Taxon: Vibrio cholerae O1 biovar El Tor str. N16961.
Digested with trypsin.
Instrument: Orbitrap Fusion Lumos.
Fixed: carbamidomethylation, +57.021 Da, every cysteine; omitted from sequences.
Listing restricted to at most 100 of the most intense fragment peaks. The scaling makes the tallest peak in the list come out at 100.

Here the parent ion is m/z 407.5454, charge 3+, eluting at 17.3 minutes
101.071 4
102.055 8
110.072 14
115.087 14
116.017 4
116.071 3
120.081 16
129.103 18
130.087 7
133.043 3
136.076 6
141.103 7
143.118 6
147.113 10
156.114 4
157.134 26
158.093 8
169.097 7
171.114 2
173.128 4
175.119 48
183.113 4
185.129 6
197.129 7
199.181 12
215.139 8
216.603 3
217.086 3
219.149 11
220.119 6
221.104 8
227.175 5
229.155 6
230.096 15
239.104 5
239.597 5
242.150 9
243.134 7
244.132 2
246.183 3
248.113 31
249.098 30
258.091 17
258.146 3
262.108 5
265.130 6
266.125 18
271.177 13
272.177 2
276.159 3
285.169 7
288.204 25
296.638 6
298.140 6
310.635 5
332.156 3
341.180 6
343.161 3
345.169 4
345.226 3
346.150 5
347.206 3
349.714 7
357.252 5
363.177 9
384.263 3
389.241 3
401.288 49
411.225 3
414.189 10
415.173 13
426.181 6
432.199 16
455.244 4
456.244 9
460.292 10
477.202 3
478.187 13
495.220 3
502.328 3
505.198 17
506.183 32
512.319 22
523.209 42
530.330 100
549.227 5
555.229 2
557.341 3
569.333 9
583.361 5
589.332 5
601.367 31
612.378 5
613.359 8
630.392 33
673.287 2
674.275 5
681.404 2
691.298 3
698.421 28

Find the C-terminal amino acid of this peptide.
The residue is arginine (R).

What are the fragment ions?
* 175.119 = y1 +R
* 288.204 = y2 +L
* 401.288 = y3 +L
* 530.330 = y4 +E
* 601.367 = y5 +A
* 698.421 = y6 +P
* 349.714 = y6^2
* 266.125 = b2 +QH
* 363.177 = b3 +P
* 523.209 = b4 +C
* 262.108 = b4^2
* 310.635 = b5^2 +P
* 691.298 = b6 +A
* 346.150 = b6^2
* 158.093 = y1-NH3
* 271.177 = y2-NH3
* 384.263 = y3-NH3
* 512.319 = y4-H2O
* 583.361 = y5-H2O
* 248.113 = b2-H2O
* 249.098 = b2-NH3
* 345.169 = b3-H2O
* 505.198 = b4-H2O
* 506.183 = b4-NH3
* 673.287 = b6-H2O
* 674.275 = b6-NH3
* 101.071 = a1
* 141.103 = int(PA-CO)
* 169.097 = int(PA)
* 199.181 = int(LL-CO)
* 215.139 = int(EL-CO)
* 227.175 = int(LL)
* 230.096 = int(PC-CO)
* 243.134 = int(EL)
* 258.091 = int(PC)
* 298.140 = int(PAE)
* 411.225 = int(PAEL)
* 426.181 = int(PCPA)
* 102.055 = Imm-E
* 110.072 = Imm-H
* 133.043 = Imm-C(cam)

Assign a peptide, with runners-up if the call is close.
QHPCPAELLR, 0.99

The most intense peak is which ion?
At m/z 530.330 the ion is y4, which denotes the last 4 residues (ELLR), charge 1+.

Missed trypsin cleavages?
There are none.

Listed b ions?
b2, b3, b4, b5 and b6.

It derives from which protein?
Tryptophanase (tnaA, Q9KN05), residues 410 to 419.